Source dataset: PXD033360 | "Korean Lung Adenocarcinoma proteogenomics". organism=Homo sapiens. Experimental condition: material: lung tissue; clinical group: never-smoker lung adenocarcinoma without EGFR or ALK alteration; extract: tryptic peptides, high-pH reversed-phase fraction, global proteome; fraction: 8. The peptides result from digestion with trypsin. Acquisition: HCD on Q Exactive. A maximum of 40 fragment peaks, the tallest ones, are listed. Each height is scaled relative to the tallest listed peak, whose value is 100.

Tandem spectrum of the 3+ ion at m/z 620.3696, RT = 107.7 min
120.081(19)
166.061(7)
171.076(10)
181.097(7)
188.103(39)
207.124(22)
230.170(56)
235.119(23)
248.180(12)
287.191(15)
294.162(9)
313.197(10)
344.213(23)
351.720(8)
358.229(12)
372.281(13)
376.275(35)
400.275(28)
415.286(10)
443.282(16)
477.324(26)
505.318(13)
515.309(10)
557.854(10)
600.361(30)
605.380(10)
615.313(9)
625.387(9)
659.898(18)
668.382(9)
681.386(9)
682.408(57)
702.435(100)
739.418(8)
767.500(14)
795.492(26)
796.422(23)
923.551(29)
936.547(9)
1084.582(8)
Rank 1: [TMT6plex]-GLPAGGIQPHPQTK[TMT6plex] (confidence 99%)
Mods: a TMT 6/10/11-plex tag on the N-terminus and a TMT 6/10/11-plex tag on K14
Molecular formula: C78[13C]8H141N21[15N]2O22
Calculated monoisotopic mass: 1858.0831 Da
Precursor error: +2.1 ppm
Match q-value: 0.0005
Taxon: Homo sapiens
Fragment annotation:
702.435 → y4
682.408 → b6
230.170 → whole tag
376.275 → y1
923.551 → b8
400.275 → b2
795.492 → b7
477.324 → y2
235.119 → int. PH
207.124 → int. PH-CO
287.191 → b1
767.500 → a7
372.281 → a2
605.380 → y3
936.547 → y6
625.387 → b5
351.720 → y4 2+